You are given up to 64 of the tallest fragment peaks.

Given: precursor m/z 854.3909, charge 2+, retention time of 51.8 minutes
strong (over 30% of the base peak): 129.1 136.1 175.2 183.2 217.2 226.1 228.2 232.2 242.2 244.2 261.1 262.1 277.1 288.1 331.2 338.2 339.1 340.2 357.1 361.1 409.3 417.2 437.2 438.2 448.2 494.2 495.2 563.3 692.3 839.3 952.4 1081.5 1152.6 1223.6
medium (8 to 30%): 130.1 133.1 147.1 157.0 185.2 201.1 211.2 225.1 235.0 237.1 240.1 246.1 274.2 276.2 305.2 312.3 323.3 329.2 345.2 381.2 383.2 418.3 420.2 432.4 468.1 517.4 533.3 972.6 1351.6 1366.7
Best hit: LNEQAAELFESGEDR - confident
Modified residues: none
Calculated mass: 1706.7748 Da
Mass error: -4.4 ppm
Share of listed intensity explained: 31%
Source protein: Ubiquitin carboxyl-terminal hydrolase 25 (USP25, Q9UHP3)
Location: 935-949
Observed mass: 1706.767 Da
Stretches of unproven order: L1-N2, S11-D14
Assigned peaks: 175.2: y1, 211.2: b2-NH3, 228.2: b2, 329.2: a3, 340.2: b3-NH3, 357.1: b3, 420.2: y7++, 563.3: y5, 692.3: y6, 839.3: y7, 952.4: y8, 1081.5: y9, 1152.6: y10, 1223.6: y11, 1351.6: y12

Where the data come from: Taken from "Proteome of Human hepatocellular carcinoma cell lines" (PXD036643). The sample material stems from Homo sapiens. The sample: run type: fraction series; strain: HCCLM3; material: cultured cells; health: hepatocellular carcinoma; medium: DMEM with 10% fetal bovine serum; extract: whole-cell lysate tryptic peptides, high-pH reversed-phase fractionated; fraction: 1. The digestion used trypsin. Spectra were recorded on Q Exactive HF using HCD fragmentation. Low-resolution MS/MS; allow 0.5 m/z on fragment masses.